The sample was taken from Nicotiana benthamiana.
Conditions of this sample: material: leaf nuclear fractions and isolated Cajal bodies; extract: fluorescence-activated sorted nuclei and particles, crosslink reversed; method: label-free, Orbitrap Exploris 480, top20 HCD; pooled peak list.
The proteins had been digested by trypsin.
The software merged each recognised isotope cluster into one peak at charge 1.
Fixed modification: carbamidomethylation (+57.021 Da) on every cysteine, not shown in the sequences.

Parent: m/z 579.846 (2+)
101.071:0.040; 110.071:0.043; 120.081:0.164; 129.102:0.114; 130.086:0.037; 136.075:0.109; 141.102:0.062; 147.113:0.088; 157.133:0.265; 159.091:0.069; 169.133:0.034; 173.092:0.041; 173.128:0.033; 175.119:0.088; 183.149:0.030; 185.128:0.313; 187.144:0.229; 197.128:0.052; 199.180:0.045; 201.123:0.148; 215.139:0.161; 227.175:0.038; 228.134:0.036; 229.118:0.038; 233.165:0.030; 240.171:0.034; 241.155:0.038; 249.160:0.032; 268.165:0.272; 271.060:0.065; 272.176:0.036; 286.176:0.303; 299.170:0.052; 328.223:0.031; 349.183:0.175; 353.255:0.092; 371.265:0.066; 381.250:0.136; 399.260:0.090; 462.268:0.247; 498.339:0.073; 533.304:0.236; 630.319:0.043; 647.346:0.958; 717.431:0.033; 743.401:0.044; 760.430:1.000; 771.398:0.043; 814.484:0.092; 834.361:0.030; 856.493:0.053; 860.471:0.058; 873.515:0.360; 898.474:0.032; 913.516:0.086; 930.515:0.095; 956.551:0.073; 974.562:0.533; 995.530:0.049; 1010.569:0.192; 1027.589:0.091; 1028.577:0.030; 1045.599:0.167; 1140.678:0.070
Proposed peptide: LATLLNAISSR
Probability: 0.99
Mods: none; Theoretical neutral mass: 1157.6768 Da; Intensity explained: 76%; Backbone bonds with an ion: 9 of 10; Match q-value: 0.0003; Measured neutral mass: 1157.677 Da
Explained peaks: 175.119 y1 +R, 349.183 y3 +SS, 462.268 y4 +I, 533.304 y5 +A, 647.346 y6 +N, 760.430 y7 +L, 873.515 y8 +L, 974.562 y9 +T, 1045.599 y10 +A, 185.128 b2 +LA, 286.176 b3 +T, 399.260 b4 +L, 630.319 y6-NH3, 743.401 y7-NH3, 856.493 y8-NH3, 956.551 y9-H2O, 1027.589 y10-H2O, 1028.577 y10-NH3, 268.165 b3-H2O, 381.250 b4-H2O, 157.133 a2, 371.265 a4, 173.092 int(AT), 173.128 int(IS-CO), 187.144 int(TL-CO), 197.128 int(TL-H2O), 199.180 int(LL-CO), 201.123 int(IS), 215.139 int(TL), 227.175 int(LL), 228.134 int(LN), 299.170 int(LNA), 328.223 int(TLL)